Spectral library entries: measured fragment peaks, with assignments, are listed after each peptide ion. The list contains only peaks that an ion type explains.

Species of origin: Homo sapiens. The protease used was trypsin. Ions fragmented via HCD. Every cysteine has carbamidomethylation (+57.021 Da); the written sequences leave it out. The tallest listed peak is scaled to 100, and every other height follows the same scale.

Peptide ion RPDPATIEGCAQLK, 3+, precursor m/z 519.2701
638.33|100 [b(6)], 676.35|99 [y(6)],
805.39|93 [y(7)], 620.32|83 [b(6)-H2O],
369.19|66 [b(3)], 537.28|47 [b(5)],
751.41|33 [b(7)], 459.29|26 [y(4)],
147.11|25 [y(1)], 102.06|22 [immonium E],
129.10|21 [y(1)-H2O], 787.37|21 [y(7)-H2O],
594.30|20 [y(11)²⁺], 723.41|19 [a(7)],
130.09|18 [y(1)-NH3], 187.14|15 [internal-TI-CO],
466.24|14 [b(4)], 619.32|14 [y(5)],
260.20|14 [y(2)], 509.28|13 [a(5)],
254.16|13 [b(2)], 215.14|13 [internal-TI],
918.48|12 [y(8)], 610.33|12 [a(6)],
310.66|12 [b(6)-H2O²⁺], 388.26|11 [y(3)],
417.15|10 [internal-GCAQ], 243.13|9 [internal-IE],
218.06|9 [internal-GC], 200.10|9 [internal-AQ],
371.23|7 [y(3)-NH3], 319.67|6 [b(6)²⁺],
367.20|6 [b(7)-H2O²⁺], 733.40|6 [b(7)-H2O],
289.10|5 [internal-GCA], 370.24|5 [y(3)-H2O],
338.68|5 [y(6)²⁺]
Probability: 0.99

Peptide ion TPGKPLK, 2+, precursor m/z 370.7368
320.21|100 [y(6)²⁺], 129.10|46 [y(1)-H2O],
147.11|42 [y(1)], 542.37|33 [y(5)],
357.25|28 [y(3)], 171.11|25 [a(2)],
639.42|24 [y(6)], 130.09|22 [y(1)-NH3],
361.73|9 [parent-H2O²⁺], 199.11|9 [b(2)],
283.18|8 [internal-PGK], 493.31|6 [internal-PGKPL],
339.24|5 [y(3)-H2O]
Probability: 0.90